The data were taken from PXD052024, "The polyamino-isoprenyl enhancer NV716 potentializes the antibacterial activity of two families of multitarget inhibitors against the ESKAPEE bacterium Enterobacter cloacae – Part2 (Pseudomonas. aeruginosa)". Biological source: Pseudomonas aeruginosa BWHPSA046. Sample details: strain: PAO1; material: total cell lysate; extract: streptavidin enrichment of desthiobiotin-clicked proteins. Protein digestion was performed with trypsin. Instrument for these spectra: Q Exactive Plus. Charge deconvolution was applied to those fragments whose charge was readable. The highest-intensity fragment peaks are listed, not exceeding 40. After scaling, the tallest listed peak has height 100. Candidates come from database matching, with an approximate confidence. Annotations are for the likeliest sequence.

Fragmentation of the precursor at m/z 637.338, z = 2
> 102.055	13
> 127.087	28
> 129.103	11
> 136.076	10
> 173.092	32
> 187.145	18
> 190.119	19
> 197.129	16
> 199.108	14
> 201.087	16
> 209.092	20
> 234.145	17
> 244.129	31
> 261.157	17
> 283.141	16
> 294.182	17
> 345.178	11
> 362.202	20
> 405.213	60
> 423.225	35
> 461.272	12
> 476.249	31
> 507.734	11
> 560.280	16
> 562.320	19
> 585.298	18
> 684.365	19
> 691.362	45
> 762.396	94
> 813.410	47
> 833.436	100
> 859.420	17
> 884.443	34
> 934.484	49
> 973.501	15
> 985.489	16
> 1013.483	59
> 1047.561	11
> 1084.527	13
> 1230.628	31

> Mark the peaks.
y2 +SK 234.145
y3 +Q 362.202
y4 +V 461.272
y5 +T 562.320
y6 +E 691.362
y7 +A 762.396
y8 +A 833.436
y9 +T 934.484
y10 +L 1047.561
y1-18 129.103
y3-17 345.178
b2-18 209.092
b4-18 423.225
a1 102.055
a2 199.108
int TA 173.092
int AE 201.087
int TAA 244.129

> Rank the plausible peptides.
EPLTAAETVQSK
Confidence: near certain

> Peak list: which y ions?
y2, y3, y4, y5, y6, y7, y8, y9 and y10.

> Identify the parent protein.
AAA family ATPase (CAZ10_03045, A0A069Q4H8), residues 485 to 496 (not unique: other genes encoding it, 5).

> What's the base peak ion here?
For m/z 833.436, the assignment is y8: the last 8 residues (AAETVQSK), charge 1+.

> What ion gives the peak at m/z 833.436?
The peak at m/z 833.436 is the ion y8, which here means the last 8 residues (AAETVQSK), charge 1+.